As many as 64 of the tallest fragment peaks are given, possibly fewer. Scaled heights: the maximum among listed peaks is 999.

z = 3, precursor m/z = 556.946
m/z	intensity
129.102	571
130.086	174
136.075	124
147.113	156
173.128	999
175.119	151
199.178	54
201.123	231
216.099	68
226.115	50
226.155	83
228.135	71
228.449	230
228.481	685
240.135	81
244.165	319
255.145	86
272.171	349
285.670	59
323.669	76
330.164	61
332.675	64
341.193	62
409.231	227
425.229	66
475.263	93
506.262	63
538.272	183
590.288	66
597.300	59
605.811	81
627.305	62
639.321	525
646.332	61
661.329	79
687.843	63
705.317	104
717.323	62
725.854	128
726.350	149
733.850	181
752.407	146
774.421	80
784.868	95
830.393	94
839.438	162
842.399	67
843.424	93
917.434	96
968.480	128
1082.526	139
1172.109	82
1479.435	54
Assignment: SLEEKNESLTEHPR (confident)
Modifications: none; Molecular formula: C69H113N21O27; Calculated monoisotopic mass: 1667.8115 Da; Explained intensity: 49%; Bond coverage: 12 of 13; Source protein: Protein SCAF11 (SCAF11, Q99590); Position in protein: 680-693; Measured neutral mass: 1667.816 Da; Order taken from the database: S1-L2
Fragment ions: 173.128 (a2), 175.119 (y1), 201.123 (b2), 255.145 (y2-NH3), 272.171 (y2), 330.164 (b3), 409.231 (y3), 538.272 (y4), 597.300 (y10-NH3++), 605.811 (y10++), 639.321 (y5), 661.329 (y11-H2O++), 725.854 (y12-H2O++), 726.350 (y12-NH3++), 752.407 (y6), 830.393 (b7), 839.438 (y7), 917.434 (b8), 968.480 (y8), 1082.526 (y9)

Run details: Sample origin: Homo sapiens. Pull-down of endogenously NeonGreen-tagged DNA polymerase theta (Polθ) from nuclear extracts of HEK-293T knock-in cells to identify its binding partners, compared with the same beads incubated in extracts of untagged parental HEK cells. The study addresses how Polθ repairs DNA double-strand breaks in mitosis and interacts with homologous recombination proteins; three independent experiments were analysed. The digest was prepared with trypsin. Fragment spectra were generated by HCD and measured on Orbitrap Exploris 480.